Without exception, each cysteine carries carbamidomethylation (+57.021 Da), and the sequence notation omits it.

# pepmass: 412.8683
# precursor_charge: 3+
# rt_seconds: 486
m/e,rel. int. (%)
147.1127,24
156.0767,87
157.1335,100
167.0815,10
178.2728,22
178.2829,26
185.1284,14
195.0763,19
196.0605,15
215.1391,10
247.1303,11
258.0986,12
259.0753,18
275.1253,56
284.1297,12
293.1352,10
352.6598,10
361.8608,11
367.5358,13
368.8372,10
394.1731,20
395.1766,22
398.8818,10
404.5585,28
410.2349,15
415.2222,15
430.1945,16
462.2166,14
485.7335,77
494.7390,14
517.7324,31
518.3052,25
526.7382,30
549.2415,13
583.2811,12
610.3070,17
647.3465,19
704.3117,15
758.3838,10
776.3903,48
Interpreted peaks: 147.11: y_1; 518.31: y_4; 647.35: y_5; 776.39: y_6; 462.22: y_7(2+); 526.74: y_8(2+); 583.28: y_9(2+); 185.13: b_2; 758.38: y_6-H2O; 494.74: y_8-CH4SO(2+); 517.73: y_8-H2O(2+); 157.13: a_2
Call: AIEM[+15.9949]EENRTK
Estimated confidence: 0.99
Mods: oxidation on M4
Chemical formula: C49H85N15O20S
Calculated mass: 1235.5816 Da
Error: +1.2 ppm
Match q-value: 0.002
Protein: HAUS augmin-like complex subunit 6 (HAUS6, Q7Z4H7)
Protein positions: 599-608
Observed mass: 1235.583 Da
Residues the ladder does not order: N7-T9

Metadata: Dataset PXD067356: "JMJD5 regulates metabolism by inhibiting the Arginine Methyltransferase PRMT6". Species in the dataset: Homo sapiens and Mus musculus. Recorded for this sample: genotype: JMJD5 catalytically dead mutant. Proteolysis was carried out with trypsin. Instrument: Orbitrap Fusion Lumos (fragmentation by HCD).